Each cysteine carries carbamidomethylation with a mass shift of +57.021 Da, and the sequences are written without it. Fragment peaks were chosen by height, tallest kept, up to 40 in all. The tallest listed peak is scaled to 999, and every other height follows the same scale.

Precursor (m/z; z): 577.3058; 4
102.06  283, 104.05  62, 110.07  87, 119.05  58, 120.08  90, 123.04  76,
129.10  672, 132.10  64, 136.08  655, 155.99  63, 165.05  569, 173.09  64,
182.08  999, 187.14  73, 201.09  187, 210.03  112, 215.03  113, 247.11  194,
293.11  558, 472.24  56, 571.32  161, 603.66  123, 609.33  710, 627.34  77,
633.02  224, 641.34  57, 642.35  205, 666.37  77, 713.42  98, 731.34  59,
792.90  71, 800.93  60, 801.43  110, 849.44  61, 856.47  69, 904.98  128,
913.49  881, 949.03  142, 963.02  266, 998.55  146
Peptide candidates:
  KLTEQIKIAQTARDDNVAEY, 90%
Modified residues: none | Share of listed intensity explained: 62% | Protein: Transmembrane and coiled-coil domains protein 1 (TMCC1, O94876) | Species: Homo sapiens | Measured neutral mass: 2305.194 Da
Ions assigned:
102.06  283 imm. E, 104.05  62 none, 110.07  87 none, 119.05  58 none, 120.08  90 none, 123.04  76 none,
129.10  672 none, 132.10  64 none, 136.08  655 imm. Y, 155.99  63 none, 165.05  569 none, 173.09  64 TA internal,
182.08  999 y(1), 187.14  73 none, 201.09  187 AE internal, 210.03  112 none, 215.03  113 none, 247.11  194 none,
293.11  558 y(2)-H2O, 472.24  56 LTEQ internal, 571.32  161 b(15) 3+, 603.66  123 none, 609.33  710 b(16) 3+, 627.34  77 none,
633.02  224 none, 641.34  57 none, 642.35  205 b(17) 3+, 666.37  77 none, 713.42  98 b(6), 731.34  59 none,
792.90  71 none, 800.93  60 none, 801.43  110 none, 849.44  61 none, 856.47  69 b(15) 2+, 904.98  128 b(16)-NH3 2+,
913.49  881 b(16) 2+, 949.03  142 none, 963.02  266 b(17) 2+, 998.55  146 b(18) 2+

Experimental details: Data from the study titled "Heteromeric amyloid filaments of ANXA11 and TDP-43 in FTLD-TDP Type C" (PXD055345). The sample analysed here came from Homo sapiens. Sarkosyl-insoluble filaments were extracted from cortex of individuals with FTLD-TDP Type C and analysed by chymotryptic peptide mass spectrometry. The aim was to identify the proteins that make up the filaments, including ANXA11 together with TDP-43. Runs are STAGE-tip peptide fractions from two individuals. The sample: material: prefrontal cortex, sarkosyl-insoluble filament extract; clinical group: FTLD-TDP type C; extract: sarkosyl-insoluble, chymotrypsin digest; fraction: 3. Enzyme: chymotrypsin. Instrument: Q Exactive Plus, HCD.